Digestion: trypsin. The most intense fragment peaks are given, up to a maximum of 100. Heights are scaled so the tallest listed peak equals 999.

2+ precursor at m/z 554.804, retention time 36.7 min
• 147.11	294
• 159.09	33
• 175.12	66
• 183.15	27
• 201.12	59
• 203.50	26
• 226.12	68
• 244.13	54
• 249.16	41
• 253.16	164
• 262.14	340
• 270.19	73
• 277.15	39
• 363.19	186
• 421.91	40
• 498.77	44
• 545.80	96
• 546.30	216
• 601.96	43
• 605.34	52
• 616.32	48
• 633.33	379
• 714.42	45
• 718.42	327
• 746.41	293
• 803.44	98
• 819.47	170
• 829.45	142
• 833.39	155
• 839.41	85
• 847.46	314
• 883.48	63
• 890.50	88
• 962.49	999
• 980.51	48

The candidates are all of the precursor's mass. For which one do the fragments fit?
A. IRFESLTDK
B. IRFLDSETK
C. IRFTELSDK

A (IRFESLTDK). For the b and y ions, the match counts are 10 for A, 4 for B and 6 for C.

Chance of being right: 99%
Peak labels: 962.49 is b8, 633.33 is b5, 262.14 is y2, 718.42 is a6, 847.46 is b7, 147.11 is y1, 746.41 is b6, 546.30 is b4, 363.19 is y3, 819.47 is a7, 253.16 is b2-NH3, 829.45 is b7-H2O, 545.80 is precursor-H2O^2, 839.41 is y7, 270.19 is b2, 201.12 is SL internal, 244.13 is y2-H2O, 605.34 is a5